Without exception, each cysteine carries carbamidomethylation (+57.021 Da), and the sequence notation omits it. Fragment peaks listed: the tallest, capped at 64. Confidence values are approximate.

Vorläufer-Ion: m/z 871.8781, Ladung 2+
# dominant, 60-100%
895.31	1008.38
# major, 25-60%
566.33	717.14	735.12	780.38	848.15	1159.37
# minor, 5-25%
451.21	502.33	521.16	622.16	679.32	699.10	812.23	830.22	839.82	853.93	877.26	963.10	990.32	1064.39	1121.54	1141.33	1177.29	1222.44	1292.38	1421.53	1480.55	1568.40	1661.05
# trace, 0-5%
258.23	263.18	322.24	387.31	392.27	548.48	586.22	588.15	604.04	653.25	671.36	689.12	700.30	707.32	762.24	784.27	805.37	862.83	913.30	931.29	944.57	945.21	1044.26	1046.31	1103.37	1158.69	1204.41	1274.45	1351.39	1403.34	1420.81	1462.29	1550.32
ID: DM(ox)EETILDTLDEM(ox)R (firm, 99%)
Modifications: oxidation on M2 and oxidation on M13; Formula: C69H115N17O31S2; Mass error: +1.7 ppm; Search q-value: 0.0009; Protein: Major ampullate spidroin 3C variant 1 (MaSp3C1, A0A8X6USJ2); Position in protein: 60-73; Protein's organism: Nephila pilipes; Measured neutral mass: 1741.742 Da; Stretches of unproven order: D1-M2
Fragment assignments:
y2 +M(ox)R	322.24
y3 +E	451.21
y4 +D	566.33
y5 +L	679.32
y6 +T	780.38
y7 +D	895.31
y8 +L	1008.38
y9 +I	1121.54
y10 +T	1222.44
y11 +E	1351.39
y12 +E	1480.55
b3 +DM(ox)E	392.27
b4 +E	521.16
b5 +T	622.16
b6 +I	735.12
b7 +L	848.15
b8 +D	963.10
b9 +T	1064.39
b10 +L	1177.29
b11 +D	1292.38
b12 +E	1421.53
b13 +M(ox)	1568.40
y6-18	762.24
y7-18	877.26
y8-18	990.32
y13-18^2	805.37
b5-18	604.04
b6-18	717.14
b7-18	830.22
b8-18	945.21
b9-18	1046.31
b10-18	1159.37
b11-18	1274.45
b12-18	1403.34
a6	707.32

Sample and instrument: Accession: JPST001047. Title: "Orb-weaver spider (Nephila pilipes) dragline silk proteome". This one is from Nephila pilipes. Experimental condition: material: dragline silk. Protein digestion was performed with trypsin. Spectra were acquired on LTQ Orbitrap. MS2 resolution: low (0.5 m/z tolerance).